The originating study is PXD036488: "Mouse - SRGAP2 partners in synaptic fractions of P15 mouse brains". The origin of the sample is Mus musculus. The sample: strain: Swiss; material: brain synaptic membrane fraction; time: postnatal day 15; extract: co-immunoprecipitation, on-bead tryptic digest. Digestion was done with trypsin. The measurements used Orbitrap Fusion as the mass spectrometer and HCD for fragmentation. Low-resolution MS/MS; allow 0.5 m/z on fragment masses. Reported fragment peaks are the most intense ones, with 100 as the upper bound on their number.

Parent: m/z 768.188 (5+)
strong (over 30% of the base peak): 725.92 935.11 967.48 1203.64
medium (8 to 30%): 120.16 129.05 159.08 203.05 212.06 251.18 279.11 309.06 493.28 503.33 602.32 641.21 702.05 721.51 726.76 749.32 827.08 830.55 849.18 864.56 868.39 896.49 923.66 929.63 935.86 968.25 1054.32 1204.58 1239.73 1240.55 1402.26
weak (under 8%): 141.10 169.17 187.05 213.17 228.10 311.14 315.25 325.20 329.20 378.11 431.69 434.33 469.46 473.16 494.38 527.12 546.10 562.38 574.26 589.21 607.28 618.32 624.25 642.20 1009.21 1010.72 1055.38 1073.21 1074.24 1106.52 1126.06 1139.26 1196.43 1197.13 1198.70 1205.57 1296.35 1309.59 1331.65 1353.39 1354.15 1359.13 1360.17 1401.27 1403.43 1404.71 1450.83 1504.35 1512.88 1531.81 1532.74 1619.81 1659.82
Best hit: FMVQTIFAPPNISDMEAVWKEAKPDELMDSKLR [almost certain, 99%]
Molecular formula: C172H270N42O51S3
Calculated mass: 3835.8987 Da
Matched intensity: 44%
Bonds covered: 21 of 32
Protein match: Vesicle-associated membrane protein-associated protein A (Vapa, Q9WV55)
Organism: Mus musculus
Labelled peaks:
y25^3: 967.48
y24^3: 935.11
y10: 1203.64
y12^2: 702.05
y21^3: 827.08
y15^2: 923.66
y10+i: 1204.58
y21^2: 1239.73
y10^2: 602.32
b2: 279.11
y14^2: 830.55
a2: 251.18
y22^3: 864.56
immonium W: 159.08
y6: 749.32
y4: 503.33
immonium F: 120.16
y22^2: 1296.35
y18^2: 1073.21
b5: 607.28
b5-H2O: 589.21
y5: 618.32
y7^2: 431.69
y23^2: 1353.39
b3: 378.11
y11: 1331.65
y20^2: 1196.43
y9: 1106.52
y13+i: 1532.74
y13: 1531.81
y14: 1659.82